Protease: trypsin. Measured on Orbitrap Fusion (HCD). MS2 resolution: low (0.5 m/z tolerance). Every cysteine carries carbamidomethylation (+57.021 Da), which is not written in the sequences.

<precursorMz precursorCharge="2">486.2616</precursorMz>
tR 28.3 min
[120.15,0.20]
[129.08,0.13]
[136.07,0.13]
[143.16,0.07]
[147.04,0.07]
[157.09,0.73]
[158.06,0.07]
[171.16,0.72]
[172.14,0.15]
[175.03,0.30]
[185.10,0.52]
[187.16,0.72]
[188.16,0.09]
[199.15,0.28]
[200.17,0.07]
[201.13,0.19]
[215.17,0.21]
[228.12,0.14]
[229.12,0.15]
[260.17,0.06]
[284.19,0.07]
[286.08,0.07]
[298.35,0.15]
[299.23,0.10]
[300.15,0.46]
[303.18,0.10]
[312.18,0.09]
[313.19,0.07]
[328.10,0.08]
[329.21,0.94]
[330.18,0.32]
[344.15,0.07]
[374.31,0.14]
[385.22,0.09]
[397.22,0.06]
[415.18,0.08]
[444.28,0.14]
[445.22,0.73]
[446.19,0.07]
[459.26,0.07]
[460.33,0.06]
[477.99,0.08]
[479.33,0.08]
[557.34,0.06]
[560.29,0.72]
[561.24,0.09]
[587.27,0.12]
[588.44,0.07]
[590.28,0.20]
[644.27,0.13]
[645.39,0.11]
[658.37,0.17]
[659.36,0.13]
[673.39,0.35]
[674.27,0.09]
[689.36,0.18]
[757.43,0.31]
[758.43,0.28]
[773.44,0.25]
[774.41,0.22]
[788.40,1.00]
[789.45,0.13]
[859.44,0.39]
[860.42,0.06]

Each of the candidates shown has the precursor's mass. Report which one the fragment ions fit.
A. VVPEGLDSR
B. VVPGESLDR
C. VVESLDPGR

The answer is C, VVESLDPGR.

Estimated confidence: 0.99
Peaks accounted for:
| m/z | ion |
|---|---|
| 157.09 | y1-H2O |
| 171.16 | a2 |
| 175.03 | y1 |
| 199.15 | b2 |
| 215.17 | y2-NH3 |
| 300.15 | a3 |
| 312.18 | y3-NH3 |
| 328.10 | b3 |
| 329.21 | y3 |
| 397.22 | b4-H2O |
| 415.18 | b4 |
| 444.28 | y4 |
| 557.34 | y5 |
| 644.27 | y6 |
| 773.44 | y7 |